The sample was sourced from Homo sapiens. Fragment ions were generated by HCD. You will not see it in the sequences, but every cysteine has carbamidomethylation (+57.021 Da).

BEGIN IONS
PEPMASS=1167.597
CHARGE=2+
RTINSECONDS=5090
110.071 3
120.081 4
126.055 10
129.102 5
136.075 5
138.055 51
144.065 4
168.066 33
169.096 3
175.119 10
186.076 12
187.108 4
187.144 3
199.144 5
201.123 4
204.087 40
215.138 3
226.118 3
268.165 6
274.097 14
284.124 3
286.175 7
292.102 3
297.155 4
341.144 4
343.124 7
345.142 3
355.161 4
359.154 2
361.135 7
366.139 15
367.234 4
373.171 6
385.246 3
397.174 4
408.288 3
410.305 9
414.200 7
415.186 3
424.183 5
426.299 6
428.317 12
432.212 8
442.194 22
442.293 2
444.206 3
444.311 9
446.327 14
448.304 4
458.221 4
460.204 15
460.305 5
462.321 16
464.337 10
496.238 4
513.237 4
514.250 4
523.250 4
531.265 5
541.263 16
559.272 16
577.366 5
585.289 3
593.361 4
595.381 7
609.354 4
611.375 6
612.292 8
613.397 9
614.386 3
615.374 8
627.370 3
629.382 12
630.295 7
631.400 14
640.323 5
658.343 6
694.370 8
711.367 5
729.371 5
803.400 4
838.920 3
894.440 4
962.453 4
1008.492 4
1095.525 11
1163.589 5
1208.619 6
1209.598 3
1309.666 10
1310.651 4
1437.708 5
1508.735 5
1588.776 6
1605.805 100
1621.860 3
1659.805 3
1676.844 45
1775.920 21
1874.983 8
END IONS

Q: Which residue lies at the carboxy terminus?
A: Arginine (R)

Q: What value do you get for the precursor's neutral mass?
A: First m/z − 1.00728, then × 2: 2333.179 Da.

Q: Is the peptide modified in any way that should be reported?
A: No, none.

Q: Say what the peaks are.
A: 175.119 -> y1; 694.370 -> y5; 894.440 -> y7; 1008.492 -> y8; 1095.525 -> y9; 1208.619 -> y10; 1309.666 -> y11; 1437.708 -> y12; 1508.735 -> y13; 1605.805 -> y14; 803.400 -> y14++; 1676.844 -> y15; 838.920 -> y15++; 1775.920 -> y16; 1874.983 -> y17; 361.135 -> b4; 460.204 -> b5; 559.272 -> b6; 658.343 -> b7; 729.371 -> b8; 1588.776 -> y14-NH3; 1659.805 -> y15-NH3; 343.124 -> b4-H2O; 442.194 -> b5-H2O; 541.263 -> b6-H2O; 640.323 -> b7-H2O; 711.367 -> b8-H2O; 432.212 -> a5; 169.096 -> int AP; 187.108 -> int SV; 187.144 -> int TL-CO; 199.144 -> int VV; 201.123 -> int LS; 215.138 -> int TL; 268.165 -> int VAP; 286.175 -> int SVV; 297.155 -> int PAQ; 359.154 -> int GDSV; 367.234 -> int VVAP; 385.246 -> int SVVV; 120.081 -> imm F

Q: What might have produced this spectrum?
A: TGDSVVVAPAQTLSNAEFQMLR
Match probability: 99%

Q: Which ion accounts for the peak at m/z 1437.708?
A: m/z 1437.708 corresponds to y12, i.e. the last 12 residues (QTLSNAEFQMLR), charge 1+.

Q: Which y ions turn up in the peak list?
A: y1, y5, y7, y8, y9, y10, y11, y12, y13, y14, y15, y16 and y17.

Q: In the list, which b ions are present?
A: b4, b5, b6, b7 and b8.

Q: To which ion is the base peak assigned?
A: The peak at m/z 1605.805 is assigned to y14, which represents the last 14 residues (PAQTLSNAEFQMLR), charge 1+.